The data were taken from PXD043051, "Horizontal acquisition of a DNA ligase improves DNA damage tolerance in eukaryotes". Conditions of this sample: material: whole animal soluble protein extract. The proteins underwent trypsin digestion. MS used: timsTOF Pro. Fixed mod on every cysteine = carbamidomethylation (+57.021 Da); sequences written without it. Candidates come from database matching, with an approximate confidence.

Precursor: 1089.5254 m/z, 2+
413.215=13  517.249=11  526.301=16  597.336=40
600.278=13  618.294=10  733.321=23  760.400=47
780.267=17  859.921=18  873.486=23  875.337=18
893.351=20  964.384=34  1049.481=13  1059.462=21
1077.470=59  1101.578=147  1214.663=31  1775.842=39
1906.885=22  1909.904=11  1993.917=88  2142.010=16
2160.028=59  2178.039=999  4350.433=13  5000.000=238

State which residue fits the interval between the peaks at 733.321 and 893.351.
Peak-to-peak difference 160.030; matches cysteine (C) with carbamidomethylation, residue mass 160.031.

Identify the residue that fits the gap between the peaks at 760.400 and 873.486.
The residue matching the gap of 113.086 is leucine or isoleucine (L/I), residue mass 113.084.

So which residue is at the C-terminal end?
Lysine, i.e. K.

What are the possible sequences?
AISMGGTDCALPMLYALEHK
Certainty: 0.99

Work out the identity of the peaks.
y3 413.215 | b6 517.249 | y4 526.301 | y5 597.336 | b7-H2O 600.278 | b7 618.294 | b8 733.321 | y6 760.400 | y15(2+) 859.921 | y7 873.486 | b9-H2O 875.337 | b9 893.351 | b10 964.384 | a11 1049.481 | b11-H2O 1059.462 | b11 1077.470 | y9 1101.578 | y10 1214.663 | y16 1775.842 | y17 1906.885 | y18 1993.917 | precursor 2178.039